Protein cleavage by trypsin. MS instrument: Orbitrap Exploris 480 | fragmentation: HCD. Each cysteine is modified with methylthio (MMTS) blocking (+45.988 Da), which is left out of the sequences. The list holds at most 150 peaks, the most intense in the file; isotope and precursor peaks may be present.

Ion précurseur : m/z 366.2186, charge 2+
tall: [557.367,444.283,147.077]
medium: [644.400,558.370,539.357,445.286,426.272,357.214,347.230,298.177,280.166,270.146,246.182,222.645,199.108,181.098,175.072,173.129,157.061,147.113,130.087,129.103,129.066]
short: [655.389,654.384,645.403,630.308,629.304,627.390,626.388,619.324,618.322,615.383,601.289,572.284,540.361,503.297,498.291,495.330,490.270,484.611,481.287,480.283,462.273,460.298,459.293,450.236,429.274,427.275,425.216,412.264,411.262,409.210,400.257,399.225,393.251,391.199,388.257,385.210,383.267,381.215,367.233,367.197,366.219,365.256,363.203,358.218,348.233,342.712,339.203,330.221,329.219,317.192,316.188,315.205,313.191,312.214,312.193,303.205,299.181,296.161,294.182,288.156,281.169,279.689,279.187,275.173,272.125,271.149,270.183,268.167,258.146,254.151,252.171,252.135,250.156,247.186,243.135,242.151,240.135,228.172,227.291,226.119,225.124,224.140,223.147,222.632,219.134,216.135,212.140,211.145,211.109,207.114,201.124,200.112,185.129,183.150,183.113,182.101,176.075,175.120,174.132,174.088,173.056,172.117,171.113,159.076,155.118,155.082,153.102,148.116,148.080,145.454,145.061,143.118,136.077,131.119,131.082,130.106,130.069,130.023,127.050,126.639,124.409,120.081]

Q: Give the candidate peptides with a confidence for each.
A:
1. SSLPTVK	0.99

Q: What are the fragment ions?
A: 147.113: y1, 246.182: y2, 347.230: y3, 444.283: y4, 222.645: y4^2+, 557.367: y5, 279.187: y5^2+, 644.400: y6, 175.072: b2, 288.156: b3, 385.210: b4, 129.103: y1-18, 130.087: y1-17, 228.172: y2-18, 329.219: y3-18, 426.272: y4-18, 539.357: y5-18, 270.183: y5-18^2+, 626.388: y6-18, 157.061: b2-18, 270.146: b3-18, 147.077: a2, 357.214: precursor-18^2+, 366.219: precursor^2+, 171.113: int(PT-28), 173.129: int(SL-28), 181.098: int(PT-18), 183.113: int(SL-18), 183.150: int(LP-28), 199.108: int(PT), 201.124: int(SL), 211.145: int(LP), 280.166: int(SLP-18), 294.182: int(LPT-18), 298.177: int(SLP), 312.193: int(LPT), 399.225: int(SLPT), 411.262: int(LPTV), 148.080: a2 iso1, 148.116: y1 iso1, 172.117: int(PT-28) iso1, 174.132: int(SL-28) iso1, 176.075: b2 iso1, 182.101: int(PT-18) iso1, 200.112: int(PT) iso1, 223.147: y4^2+ iso1, 247.186: y2 iso1, 271.149: b3-18 iso1, 279.689: y5^2+ iso1, 281.169: int(SLP-18) iso1, 299.181: int(SLP) iso1, 330.221: y3-18 iso1, 348.233: y3 iso1, 412.264: int(LPTV) iso1, 427.275: y4-18 iso1, 445.286: y4 iso1, 540.361: y5-18 iso1, 558.370: y5 iso1, 627.390: y6-18 iso1, 645.403: y6 iso1

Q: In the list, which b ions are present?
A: b2, b3 and b4.

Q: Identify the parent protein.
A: Biotin carboxyl carrier protein of acetyl-CoA carboxylase 1, chloroplastic (BCCP1, Q42533), residues 201 to 207; number of other genes with the same peptide: 2.

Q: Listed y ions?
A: y1, y2, y3, y4, y5 and y6.